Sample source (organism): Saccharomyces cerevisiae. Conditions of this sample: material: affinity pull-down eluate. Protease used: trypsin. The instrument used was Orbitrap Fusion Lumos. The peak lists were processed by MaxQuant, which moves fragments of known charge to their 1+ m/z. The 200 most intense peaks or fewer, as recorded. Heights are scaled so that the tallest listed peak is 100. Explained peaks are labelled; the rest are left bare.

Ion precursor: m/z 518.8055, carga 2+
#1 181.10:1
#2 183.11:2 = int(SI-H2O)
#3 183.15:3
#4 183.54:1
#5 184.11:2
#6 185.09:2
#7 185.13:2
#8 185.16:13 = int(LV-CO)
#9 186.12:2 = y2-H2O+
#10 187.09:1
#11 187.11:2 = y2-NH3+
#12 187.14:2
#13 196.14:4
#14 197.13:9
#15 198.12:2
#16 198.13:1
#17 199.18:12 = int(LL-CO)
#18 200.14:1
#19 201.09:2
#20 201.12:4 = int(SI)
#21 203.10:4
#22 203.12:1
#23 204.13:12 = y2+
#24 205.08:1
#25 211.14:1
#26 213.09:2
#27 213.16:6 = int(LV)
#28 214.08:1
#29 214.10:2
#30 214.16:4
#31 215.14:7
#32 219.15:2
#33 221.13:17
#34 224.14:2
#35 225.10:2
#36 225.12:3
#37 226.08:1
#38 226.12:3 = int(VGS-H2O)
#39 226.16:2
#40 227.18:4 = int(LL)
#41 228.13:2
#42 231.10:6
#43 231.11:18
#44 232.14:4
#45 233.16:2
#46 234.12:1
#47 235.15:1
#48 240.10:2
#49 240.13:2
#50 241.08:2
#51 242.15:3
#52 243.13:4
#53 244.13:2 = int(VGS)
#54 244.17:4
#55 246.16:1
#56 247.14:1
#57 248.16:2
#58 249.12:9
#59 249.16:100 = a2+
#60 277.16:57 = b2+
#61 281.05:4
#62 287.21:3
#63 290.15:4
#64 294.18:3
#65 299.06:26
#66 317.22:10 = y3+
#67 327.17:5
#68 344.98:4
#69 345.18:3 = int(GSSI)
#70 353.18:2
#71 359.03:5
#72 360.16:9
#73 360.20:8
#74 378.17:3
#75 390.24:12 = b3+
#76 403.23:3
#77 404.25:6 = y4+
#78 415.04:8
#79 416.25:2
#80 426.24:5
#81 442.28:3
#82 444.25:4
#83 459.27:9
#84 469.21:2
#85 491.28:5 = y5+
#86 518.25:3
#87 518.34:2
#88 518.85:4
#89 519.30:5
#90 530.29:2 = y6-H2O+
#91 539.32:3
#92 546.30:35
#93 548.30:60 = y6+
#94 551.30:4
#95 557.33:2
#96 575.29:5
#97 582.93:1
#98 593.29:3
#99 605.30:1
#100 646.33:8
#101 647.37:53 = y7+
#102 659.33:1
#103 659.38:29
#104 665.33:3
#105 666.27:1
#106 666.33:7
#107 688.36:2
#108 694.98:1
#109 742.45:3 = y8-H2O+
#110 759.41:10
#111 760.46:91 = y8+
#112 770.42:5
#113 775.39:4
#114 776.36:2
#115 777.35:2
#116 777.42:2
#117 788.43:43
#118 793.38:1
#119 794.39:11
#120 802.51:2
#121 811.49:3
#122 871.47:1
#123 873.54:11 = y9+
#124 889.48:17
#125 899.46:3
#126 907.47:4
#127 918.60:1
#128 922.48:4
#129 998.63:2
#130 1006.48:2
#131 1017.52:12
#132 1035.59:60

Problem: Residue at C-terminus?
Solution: Residue: lysine (K).

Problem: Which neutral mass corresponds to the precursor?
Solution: M = (m/z − 1.00728) × 2 = 1035.596 Da.

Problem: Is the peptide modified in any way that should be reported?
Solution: No.

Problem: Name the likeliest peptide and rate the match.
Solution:
1. YLLVGSSIGK | very high, 99%

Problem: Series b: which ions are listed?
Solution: b2 and b3.

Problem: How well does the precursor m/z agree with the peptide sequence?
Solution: Since the calculated m/z is 518.8055, the error works out to 0.0 ppm.

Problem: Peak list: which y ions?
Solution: y2, y3, y4, y5, y6, y7, y8 and y9.

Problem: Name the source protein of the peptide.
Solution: COMPASS component SWD2 (SWD2, P36104), residues 215 to 224.